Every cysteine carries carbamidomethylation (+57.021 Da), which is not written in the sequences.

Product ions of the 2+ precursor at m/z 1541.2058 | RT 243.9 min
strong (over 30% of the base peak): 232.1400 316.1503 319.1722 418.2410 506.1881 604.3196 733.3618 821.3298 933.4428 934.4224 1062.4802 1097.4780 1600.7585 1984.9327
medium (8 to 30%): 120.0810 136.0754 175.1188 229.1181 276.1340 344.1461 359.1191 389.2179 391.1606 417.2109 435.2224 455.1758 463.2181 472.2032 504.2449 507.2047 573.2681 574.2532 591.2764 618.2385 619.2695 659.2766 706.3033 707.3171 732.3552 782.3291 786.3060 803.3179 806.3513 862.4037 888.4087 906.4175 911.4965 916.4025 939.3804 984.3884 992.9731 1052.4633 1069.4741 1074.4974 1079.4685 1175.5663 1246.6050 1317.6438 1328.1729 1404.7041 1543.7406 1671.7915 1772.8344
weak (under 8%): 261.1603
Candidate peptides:
1. SDLFQDDLYPDTAGPEAALEAEEWVSGR (99%)
Formula: C135H197N33O50
Calculated mass: 3080.3887 Da
Explained intensity: 85%
Backbone bonds with an ion: 23 of 27
Taxon: Homo sapiens
Neutral mass: 3080.397 Da
Order not fixed by the main ion series: S1-L3, P10-D11, P15-E16
Assignments: 120.0810 (imm(F)); 136.0754 (imm(Y)); 175.1188 (y1+); 229.1181 (internal-DL); 232.1400 (y2+); 261.1603 (internal-LF); 276.1340 (internal-FQ); 316.1503 (b3+); 319.1722 (y3+); 344.1461 (internal-DDL); 359.1191 (internal-QDD); 389.2179 (internal-LFQ); 391.1606 (internal-FQD); 418.2410 (y4+); 435.2224 (a4+); 463.2181 (b4+); 472.2032 (internal-QDDL); 504.2449 (internal-DLFQ); 506.1881 (internal-FQDD); 507.2047 (internal-DDLY); 573.2681 (b5-H2O+); 574.2532 (b5-NH3+); 591.2764 (b5+); 604.3196 (y5+); 706.3033 (b6+); 733.3618 (y6+); 803.3179 (b7-H2O+); 821.3298 (b7+); 862.4037 (y7+); 906.4175 (a8+); 916.4025 (b8-H2O+); 933.4428 (y8+); 934.4224 (b8+); 992.9731 (y19++); 1062.4802 (y9+); 1074.4974 (y20++); 1079.4685 (b9-H2O+); 1097.4780 (b9+); 1175.5663 (y10+); 1246.6050 (y11+); 1317.6438 (y12+); 1543.7406 (y14+); 1600.7585 (y15+); 1671.7915 (y16+); 1772.8344 (y17+); 1984.9327 (y19+)

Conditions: Taxonomy: Homo sapiens. The sample: material: cell line; strain: KURAMOCHI. Proteins were proteolysed with trypsin. Tandem mass spectra were obtained by HCD.